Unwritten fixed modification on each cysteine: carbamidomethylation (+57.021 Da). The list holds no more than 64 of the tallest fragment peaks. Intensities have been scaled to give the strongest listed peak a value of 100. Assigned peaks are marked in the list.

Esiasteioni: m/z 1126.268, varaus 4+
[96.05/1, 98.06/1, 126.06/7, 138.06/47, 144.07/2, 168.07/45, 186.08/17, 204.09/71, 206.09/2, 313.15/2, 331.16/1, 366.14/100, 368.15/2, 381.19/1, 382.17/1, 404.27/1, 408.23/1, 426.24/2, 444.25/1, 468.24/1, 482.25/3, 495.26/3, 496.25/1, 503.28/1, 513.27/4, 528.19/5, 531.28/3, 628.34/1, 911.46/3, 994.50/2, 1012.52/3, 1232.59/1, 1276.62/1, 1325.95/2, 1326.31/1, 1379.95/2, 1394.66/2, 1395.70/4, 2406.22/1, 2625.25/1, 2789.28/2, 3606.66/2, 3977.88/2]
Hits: no peptide assigned
Measured neutral mass: 4501.043 Da

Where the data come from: Material from Schistosoma haematobium was analysed. Adult/egg ES from 72 h serum-free Basch culture, tegument by freeze/thaw/vortex, SEA by urea/SDS lysis; OFFGEL fractionation (24 fractions) or in-solution trypsin digest; C18 nanoLC, TripleTOF 5600 DDA (IDA, top 20). Experimental condition: run type: fraction series; strain: Egyptian strain; extract: OFFGEL fraction, trypsin digest; fraction: 20. Proteins were digested with trypsin. Acquisition was done on TripleTOF 5600.